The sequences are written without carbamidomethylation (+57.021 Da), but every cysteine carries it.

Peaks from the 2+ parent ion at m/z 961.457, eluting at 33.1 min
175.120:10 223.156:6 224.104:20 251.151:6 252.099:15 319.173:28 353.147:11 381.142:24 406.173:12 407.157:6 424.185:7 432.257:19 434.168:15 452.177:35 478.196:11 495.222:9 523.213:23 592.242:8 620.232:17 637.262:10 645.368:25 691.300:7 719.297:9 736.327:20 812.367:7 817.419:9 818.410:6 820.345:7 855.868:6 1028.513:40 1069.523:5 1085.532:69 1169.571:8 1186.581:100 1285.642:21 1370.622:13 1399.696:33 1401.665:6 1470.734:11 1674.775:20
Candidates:
* N[Ammonia-loss]GPEAANVTGPNGDNVIGSR (more likely than not, 70%)
* other (less likely, 30%)
Peak labels: 175.120: y1, 224.104: a3, 252.099: b3, 319.173: y3, 353.147: a4, 381.142: b4, 424.185: a5, 432.257: y4, 434.168: b5-H2O, 452.177: b5, 495.222: a6, 523.213: b6, 620.232: b7-NH3, 637.262: b7, 645.368: y6, 719.297: b8-NH3, 736.327: b8, 817.419: y8, 820.345: b9-NH3, 1028.513: y10, 1085.532: y11, 1186.581: y12, 1285.642: y13, 1399.696: y14, 1470.734: y15

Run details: Digestion enzyme: trypsin. Tandem mass spectra were obtained by HCD.